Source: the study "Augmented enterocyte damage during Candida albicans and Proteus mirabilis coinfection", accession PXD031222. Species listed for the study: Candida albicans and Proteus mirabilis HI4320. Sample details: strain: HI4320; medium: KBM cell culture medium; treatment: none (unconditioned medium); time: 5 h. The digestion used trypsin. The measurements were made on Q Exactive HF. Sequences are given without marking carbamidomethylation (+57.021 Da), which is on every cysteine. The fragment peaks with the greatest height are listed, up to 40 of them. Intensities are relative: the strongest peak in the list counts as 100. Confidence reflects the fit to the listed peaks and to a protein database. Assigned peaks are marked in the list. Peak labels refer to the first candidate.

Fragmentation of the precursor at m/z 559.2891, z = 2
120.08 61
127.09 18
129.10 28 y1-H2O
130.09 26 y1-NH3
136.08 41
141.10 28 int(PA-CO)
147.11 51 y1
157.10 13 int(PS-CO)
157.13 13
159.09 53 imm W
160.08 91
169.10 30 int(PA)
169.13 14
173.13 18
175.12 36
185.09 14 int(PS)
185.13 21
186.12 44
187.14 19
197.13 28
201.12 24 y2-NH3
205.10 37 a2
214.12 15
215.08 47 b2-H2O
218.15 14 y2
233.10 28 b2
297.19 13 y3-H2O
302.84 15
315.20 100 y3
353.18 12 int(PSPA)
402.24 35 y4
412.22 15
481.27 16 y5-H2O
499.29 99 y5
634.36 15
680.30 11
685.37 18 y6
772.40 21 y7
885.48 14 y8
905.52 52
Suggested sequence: MTLSWPSPAK (99%)
Modified residues: none
Explained intensity: 58%
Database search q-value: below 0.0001
Organism: Proteus mirabilis
Measured neutral mass: 1116.564 Da
Order taken from the database: M1-T2